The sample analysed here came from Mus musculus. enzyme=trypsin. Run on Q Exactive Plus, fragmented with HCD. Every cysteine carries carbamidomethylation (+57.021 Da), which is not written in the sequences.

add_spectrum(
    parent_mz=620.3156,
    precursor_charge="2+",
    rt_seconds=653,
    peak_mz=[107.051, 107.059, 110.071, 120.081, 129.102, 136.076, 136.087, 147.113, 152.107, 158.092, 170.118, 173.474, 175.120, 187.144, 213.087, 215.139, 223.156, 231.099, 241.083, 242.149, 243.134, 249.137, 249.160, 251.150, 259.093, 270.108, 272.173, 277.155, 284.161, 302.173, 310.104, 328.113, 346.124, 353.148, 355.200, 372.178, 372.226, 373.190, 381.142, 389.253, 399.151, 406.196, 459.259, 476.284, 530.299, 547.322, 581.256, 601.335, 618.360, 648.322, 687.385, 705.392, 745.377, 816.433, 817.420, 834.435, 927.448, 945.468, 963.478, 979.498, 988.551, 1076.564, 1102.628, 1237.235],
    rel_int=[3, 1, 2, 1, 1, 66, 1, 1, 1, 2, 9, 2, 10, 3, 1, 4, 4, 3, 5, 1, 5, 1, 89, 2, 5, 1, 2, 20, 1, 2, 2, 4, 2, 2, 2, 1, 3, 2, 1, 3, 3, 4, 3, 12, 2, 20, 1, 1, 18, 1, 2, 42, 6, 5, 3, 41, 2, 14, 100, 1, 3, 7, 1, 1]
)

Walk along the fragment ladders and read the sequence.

Precursor m/z = 620.3156, charge = 2+, neutral mass = 1238.617 Da.

y ladder (C-terminus first), start = water + proton (19.018):
y1 175.120: +156.102 = R
y(n) 389.253: +214.133 = a gap that could be L/I + T
y(n) 476.284: +87.031 = S
y(n) 547.322: +71.038 = A
y(n) 618.360: +71.038 = A
y(n) 705.392: +87.032 = S
y(n) 834.435: +129.043 = E
y(n) 963.478: +129.043 = E
y(n) 1076.564: +113.086 = L/I
Subtract the last y ion from the whole peptide (MH+): 163.06 = Y

With a proton (1.007) as the starting point, the b ladder from the N-terminus reads:
b2 277.155: +276.148 = a gap that could be L/I + Y
b3 406.196: +129.041 = E

That gives YLEESAAS<214.133>R; these steps do not settle the rest. L is written for L/I.

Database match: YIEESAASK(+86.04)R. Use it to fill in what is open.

- K(+86.04): calculated 214.132, observed 214.133
Calculated mass 1238.614 Da; observed 1238.617 Da.

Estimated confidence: high, 90%
Annotation: 175.120 y1, 389.253 y2, 476.284 y3, 547.322 y4, 618.360 y5, 705.392 y6, 834.435 y7, 963.478 y8, 1076.564 y9, 277.155 b2, 406.196 b3, 158.092 y1-17, 372.226 y2-17, 459.259 y3-17, 530.299 y4-17, 601.335 y5-17, 687.385 y6-18, 945.468 y8-18, 249.160 a2, 215.139 internal IE-28, 231.099 internal EE-28, 241.083 internal EE-18, 243.134 internal IE, 259.093 internal EE, 284.161 internal SK(+86.04)-18, 302.173 internal SK(+86.04), 328.113 internal EES-18, 346.124 internal EES, 372.178 internal IEE, 136.076 imm. Y